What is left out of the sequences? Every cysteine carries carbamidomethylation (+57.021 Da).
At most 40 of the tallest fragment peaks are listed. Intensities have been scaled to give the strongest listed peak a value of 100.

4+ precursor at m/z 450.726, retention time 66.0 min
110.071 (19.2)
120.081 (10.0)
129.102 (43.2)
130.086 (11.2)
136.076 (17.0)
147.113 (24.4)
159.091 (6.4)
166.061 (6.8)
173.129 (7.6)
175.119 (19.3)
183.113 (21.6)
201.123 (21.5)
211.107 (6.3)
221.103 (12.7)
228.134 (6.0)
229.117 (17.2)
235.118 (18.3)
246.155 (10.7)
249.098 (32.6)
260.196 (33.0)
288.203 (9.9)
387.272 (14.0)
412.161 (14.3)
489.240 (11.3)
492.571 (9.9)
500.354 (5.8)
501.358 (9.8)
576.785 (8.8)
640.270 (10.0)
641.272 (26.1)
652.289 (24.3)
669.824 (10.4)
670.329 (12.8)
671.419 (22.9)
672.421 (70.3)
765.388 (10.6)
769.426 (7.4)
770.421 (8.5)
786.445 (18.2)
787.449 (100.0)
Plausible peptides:
  LNPHWSGDKLYNEAR	firm, 99%
Modifications: none; Share of listed intensity explained: 20%; Protein match: Eosinophil peroxidase (Epx, P49290); Position in protein: 406-420; Species: Mus musculus; Observed mass: 1798.875 Da
Labelled peaks: 175.119 is y1; 110.071 is Imm-H; 136.076 is Imm-Y; 670.329 is y11^2 iso1; 489.240 is y4; 246.155 is y2; 765.388 is y6; 669.824 is y11^2; 492.571 is y12^3; 576.785 is y10^2; 159.091 is Imm-W; 211.107 is b2-NH3; 228.134 is b2

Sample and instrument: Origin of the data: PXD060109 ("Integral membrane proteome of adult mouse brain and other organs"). The analysed material came from Mus musculus. The sample: genotype: wild type; material: lung; extract: integral membrane fraction (carbonate-extracted); time: adult. The sample was digested using trypsin.